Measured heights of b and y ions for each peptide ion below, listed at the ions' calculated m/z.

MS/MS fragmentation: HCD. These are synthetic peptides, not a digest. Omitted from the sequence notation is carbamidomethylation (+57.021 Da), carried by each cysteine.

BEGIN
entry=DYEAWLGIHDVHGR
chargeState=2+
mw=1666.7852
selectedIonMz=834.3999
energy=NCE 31
   peak_mz  Rel. Int. assignment
   175.119         60         y1
   232.140        100         y2
   279.098        310         b2
   369.199        150         y3
   408.140        400         b3
   417.222         10       y7^2
   445.733         80       y8^2
   468.268        250         y4
   479.177        370         b4
   502.275        130       y9^2
   583.295        170         y5
   595.315        160      y10^2
   630.833        140      y11^2
   665.257        140         b5
   695.355         40      y12^2
   720.354        430         y6
   776.886         60      y13^2
   778.341         40         b6
   833.438        140         y7
   835.362         50         b7
   890.459       1000         y8
   948.446         10         b8
  1003.543        610         y9
  1085.505         30         b9
  1189.623        310        y10
  1200.532         60        b10
  1260.660        160        y11
  1299.600         30        b11
  1389.702         50        y12
END

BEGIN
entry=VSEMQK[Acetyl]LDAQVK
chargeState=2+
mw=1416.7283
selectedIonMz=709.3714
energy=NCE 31
   peak_mz  Rel. Int. assignment
   147.113        220         y1
   187.108        180         b2
   246.181        190         y2
   316.150        340         b3
   374.240        130         y3
   422.250         20       y7^2
   445.277        410         y4
   447.191         60         b4
   486.280        130       y8^2
   551.800        180       y9^2
   560.304        610         y5
   575.249         60         b5
   616.321         20      y10^2
   659.837         20      y11^2
   673.388        830         y6
   745.355         50         b6
   843.493       1000         y7
   971.552        480         y8
   973.466         20         b8
  1044.503         20         b9
  1102.593        480         y9
  1231.635        190        y10
  1318.667        180        y11
END

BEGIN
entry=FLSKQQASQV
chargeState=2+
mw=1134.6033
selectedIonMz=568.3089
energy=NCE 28
   peak_mz  Rel. Int. assignment
   118.086         80         y1
   246.145        170         y2
   261.160        530         b2
   333.177        130         y3
   348.192         80         b3
   366.706         40       b6^2
   402.224         80       b7^2
   404.214         30         y4
   445.740        120       b8^2
   476.287         30         b4
   509.769         90       b9^2
   532.273         30         y5
   604.345         90         b5
   660.331         30         y6
   732.404        170         b6
   788.426        120         y7
   803.441        330         b7
   875.458       1000         y8
   890.473        280         b8
   988.542         90         y9
  1018.532         90         b9
END

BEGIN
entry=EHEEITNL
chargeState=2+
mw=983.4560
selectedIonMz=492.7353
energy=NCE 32
   peak_mz  Rel. Int. assignment
   132.102        303         y1
   246.145        101         y2
   267.109        292         b2
   396.151        259         b3
   525.194        652         b4
   638.278       1000         b5
   739.326        832         b6
END

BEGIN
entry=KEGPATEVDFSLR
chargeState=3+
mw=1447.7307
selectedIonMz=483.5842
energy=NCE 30
   peak_mz  Rel. Int. assignment
   175.119        170         y1
   258.145         20         b2
   261.655         40       y4^2
   288.203         80         y2
   292.656         10       b6^2
   315.166         40         b3
   368.703         10       y6^2
   375.235        320         y3
   412.219         30         b4
   483.256        380         b5
   522.303        570         y4
   584.304        150         b6
   637.330       1000         y5
   713.346        510         b7
   736.399        340         y6
   812.415         30         b8
   865.441         80         y7
   927.442         40         b9
   966.489         10         y8
END

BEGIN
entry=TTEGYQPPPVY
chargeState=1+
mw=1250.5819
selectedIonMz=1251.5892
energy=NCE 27
   peak_mz  Rel. Int. assignment
   378.202         30         y3
   475.255        100         y4
   572.308       1000         y5
   680.289         20         b6
   700.366         10         y6
   777.341         30         b7
   874.394         20         b8
  1070.515         20        b10
END

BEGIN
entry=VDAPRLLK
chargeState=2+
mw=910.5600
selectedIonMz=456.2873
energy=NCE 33
   peak_mz  Rel. Int. assignment
   147.113        200         y1
   215.103        540         b2
   260.197         40         y2
   286.140         40         b3
   313.721        110       y5^2
   326.692         10       b6^2
   349.240        380       y6^2
   373.281         10         y3
   406.753        110       y7^2
   529.382         40         y4
   539.294         60         b5
   626.435        600         y5
   652.378        110         b6
   697.472        840         y6
   765.462        140         b7
   812.499       1000         y7
END

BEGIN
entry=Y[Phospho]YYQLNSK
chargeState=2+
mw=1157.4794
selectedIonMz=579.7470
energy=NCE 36
   peak_mz  Rel. Int. assignment
   147.113        220         y1
   234.145        530         y2
   348.188        780         y3
   376.701         10       y6^2
   407.100        330         b2
   461.272        890         y4
   570.164         50         b3
   589.330        430         y5
   752.394       1000         y6
   915.457        120         y7
END

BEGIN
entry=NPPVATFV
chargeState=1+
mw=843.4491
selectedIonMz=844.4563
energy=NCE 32
   peak_mz  Rel. Int. assignment
   212.103        270         b2
   265.155        100         y2
   309.156        340         b3
   366.202         30         y3
   408.224        350         b4
   437.239         30         y4
   479.261        300         b5
   580.309        150         b6
   633.361        200         y6
   727.377        100         b7
   730.413       1000         y7
END

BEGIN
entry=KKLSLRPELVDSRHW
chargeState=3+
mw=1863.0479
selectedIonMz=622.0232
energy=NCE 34
   peak_mz  Rel. Int. assignment
   129.102        660       b2^2
   205.097        110         y1
   257.197         70         b2
   342.156        120         y2
   370.281         40         b3
   533.343         10       b9^2
   569.786         30       y9^2
   585.289        430         y4
   640.390         30      b11^2
   647.836         20      y10^2
   700.316         50         y5
   704.378         40      y11^2
   747.894        340      y12^2
   761.957         30      b13^2
   799.385         30         y6
   804.436       1000      y13^2
   830.486         10      b14^2
   868.484        540      y14^2
   912.469         30         y7
  1138.564         70         y9
END

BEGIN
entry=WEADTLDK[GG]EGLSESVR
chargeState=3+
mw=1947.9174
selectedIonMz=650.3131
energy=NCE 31
   peak_mz  Rel. Int. assignment
   175.119        110         y1
   274.187         30         y2
   316.129        280         b2
   361.219        180         y3
   387.166         30         b3
   490.262        160         y4
   502.193         20         b4
   559.794        120       y9^2
   577.294        720         y5
   603.241         10         b5
   617.307        110      y10^2
   673.849        100      y11^2
   690.378        200         y6
   716.325         30         b6
   724.373         80      y12^2
   747.400       1000         y7
   781.886         60      y13^2
   817.405        180      y14^2
   831.352         30         b7
   876.442        540         y8
   881.926         70      y15^2
  1073.490         10         b8
  1118.580        110         y9
  1233.607        180        y10
  1346.691         20        y11
END

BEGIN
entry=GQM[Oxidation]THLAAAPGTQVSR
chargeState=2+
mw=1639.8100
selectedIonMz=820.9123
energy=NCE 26
   peak_mz  Rel. Int. assignment
   175.119         46         y1
   186.087         46         b2
   262.151         31         y2
   333.123         31         b3
   434.170         15         b4
   571.229        246         b5
   604.331        108      y12^2
   654.855         62      y13^2
   684.313        492         b6
   728.372        185      y14^2
   744.400       1000         y7
   755.350        338         b7
   815.437        508         y8
   826.388        369         b8
   886.474        477         y9
   897.425        523         b9
   957.511        831        y10
  1070.595        400        y11
  1207.654        108        y12
  1308.702         31        y13
END

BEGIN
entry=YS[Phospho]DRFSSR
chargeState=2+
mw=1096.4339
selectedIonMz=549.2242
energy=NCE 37
   peak_mz  Rel. Int. assignment
   175.119        410         y1
   262.151         90         y2
   326.680       1000       y5^2
   349.183        170         y3
   384.193        170       y6^2
   496.251        480         y4
END

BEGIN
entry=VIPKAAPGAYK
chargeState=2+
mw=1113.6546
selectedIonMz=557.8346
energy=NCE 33
   peak_mz  Rel. Int. assignment
   147.113         80         y1
   213.160         70         b2
   310.176         50         y2
   403.232        110       y8^2
   451.758       1000       y9^2
   508.300         30      y10^2
   535.287        300         y5
   606.325        110         y6
   677.362        450         y7
   805.457        130         y8
   902.509        430         y9
END